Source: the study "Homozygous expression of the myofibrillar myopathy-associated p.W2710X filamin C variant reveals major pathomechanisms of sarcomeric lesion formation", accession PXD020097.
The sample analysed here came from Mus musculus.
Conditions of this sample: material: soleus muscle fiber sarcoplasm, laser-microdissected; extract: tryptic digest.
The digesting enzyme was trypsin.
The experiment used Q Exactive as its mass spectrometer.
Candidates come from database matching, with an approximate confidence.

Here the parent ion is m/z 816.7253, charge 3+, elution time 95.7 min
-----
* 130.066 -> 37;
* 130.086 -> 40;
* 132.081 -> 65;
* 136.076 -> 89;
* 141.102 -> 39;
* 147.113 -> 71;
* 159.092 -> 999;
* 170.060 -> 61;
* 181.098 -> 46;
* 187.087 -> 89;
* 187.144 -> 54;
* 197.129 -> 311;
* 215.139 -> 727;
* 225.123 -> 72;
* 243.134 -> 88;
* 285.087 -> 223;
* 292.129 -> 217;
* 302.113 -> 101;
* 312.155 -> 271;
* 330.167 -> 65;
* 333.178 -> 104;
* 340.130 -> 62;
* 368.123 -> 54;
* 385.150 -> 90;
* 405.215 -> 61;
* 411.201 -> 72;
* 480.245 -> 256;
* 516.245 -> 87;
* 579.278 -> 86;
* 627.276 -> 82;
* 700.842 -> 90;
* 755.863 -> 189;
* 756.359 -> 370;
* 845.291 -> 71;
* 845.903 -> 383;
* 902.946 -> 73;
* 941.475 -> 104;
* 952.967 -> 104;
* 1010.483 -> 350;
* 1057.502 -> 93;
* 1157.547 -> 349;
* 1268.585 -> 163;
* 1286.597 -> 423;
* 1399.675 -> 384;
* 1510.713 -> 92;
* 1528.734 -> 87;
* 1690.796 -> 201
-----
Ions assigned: 147.113: y1, 333.178: y3, 480.245: y4, 756.359: y6, 941.475: y7, 1157.547: y9, 579.278: y9²⁺, 1286.597: y10, 1399.675: y11, 1690.796: y13, 845.903: y13²⁺, 952.967: y15²⁺, 1010.483: y16²⁺, 243.134: b2, 130.086: y1-NH3, 1268.585: y10-H2O, 1510.713: y12-NH3, 755.863: y12-NH3²⁺, 225.123: b2-H2O, 411.201: b3-H2O, 627.276: b5-H2O, 215.139: a2, 292.129: internal YQ, 302.113: internal WD, 312.155: internal DTL-H2O, 330.167: internal DTL, 405.215: internal LYQ, 516.245: internal LWDT, 136.076: immonium Y, 159.092: immonium W
Match: ELWDTLYQLETDK(+57.02)FEFGEK (highly likely, 85%) or anything else (less likely, 15%)
Calculated mass: 2447.1533 Da
Mass error: +0.3 ppm
Intensity explained: 81%
Bond coverage: 12 of 18
Protein match: Troponin T, fast skeletal muscle (Tnnt3, Q9QZ47)
Protein positions: 216-234
Protein's organism: Mus musculus
Observed mass: 2447.154 Da
Order not fixed by the main ion series: E1-L2, T5-L6, Y7-Q8, T11-D12, F14-E15, G17-E18